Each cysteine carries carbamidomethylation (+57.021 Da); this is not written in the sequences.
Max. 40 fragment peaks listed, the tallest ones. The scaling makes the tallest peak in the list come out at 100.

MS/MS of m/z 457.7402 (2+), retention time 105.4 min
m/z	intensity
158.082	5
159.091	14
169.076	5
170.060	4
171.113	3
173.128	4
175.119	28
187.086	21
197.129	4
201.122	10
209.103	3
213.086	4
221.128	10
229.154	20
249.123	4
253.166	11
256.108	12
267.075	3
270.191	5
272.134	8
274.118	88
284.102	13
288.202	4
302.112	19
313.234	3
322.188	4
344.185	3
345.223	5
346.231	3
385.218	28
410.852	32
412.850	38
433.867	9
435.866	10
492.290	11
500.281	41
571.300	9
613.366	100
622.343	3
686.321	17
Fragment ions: 229.154 -> y2 | 500.281 -> y4 | 613.366 -> y5 | 302.112 -> b2 | 571.300 -> b4 | 686.321 -> b5 | 284.102 -> b2-H2O | 274.118 -> a2 | 213.086 -> int(DP) | 270.191 -> int(LR) | 272.134 -> int(RD) | 385.218 -> int(LRD) | 159.091 -> immonium W
Peptide candidates:
1) DWLRDPL | 98%
Modified residues: none
Formula: C42H63N11O12
Monoisotopic mass: 913.4658 Da
Mass error: +0.1 ppm
Matched intensity: 59%
Backbone bonds with an ion: 4 of 6
Organism: Ruegeria pomeroyi
Order not shown by the fragments: D1-W2, P6-L7

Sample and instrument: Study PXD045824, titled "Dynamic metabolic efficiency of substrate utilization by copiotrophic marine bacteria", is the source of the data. The study's record names Alteromonas macleodii and Ruegeria pomeroyi DSS-3. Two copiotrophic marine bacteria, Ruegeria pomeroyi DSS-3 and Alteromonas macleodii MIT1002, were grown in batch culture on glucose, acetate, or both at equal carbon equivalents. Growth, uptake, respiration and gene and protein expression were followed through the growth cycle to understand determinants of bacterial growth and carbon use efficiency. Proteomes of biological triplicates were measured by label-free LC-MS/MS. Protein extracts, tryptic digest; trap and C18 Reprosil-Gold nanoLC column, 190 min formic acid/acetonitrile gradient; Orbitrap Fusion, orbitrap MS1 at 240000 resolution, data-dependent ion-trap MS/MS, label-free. Recorded for this sample: strain: DSS-3; material: cells; medium: acetate. The proteins had been digested by trypsin. Which instrument? Orbitrap Fusion.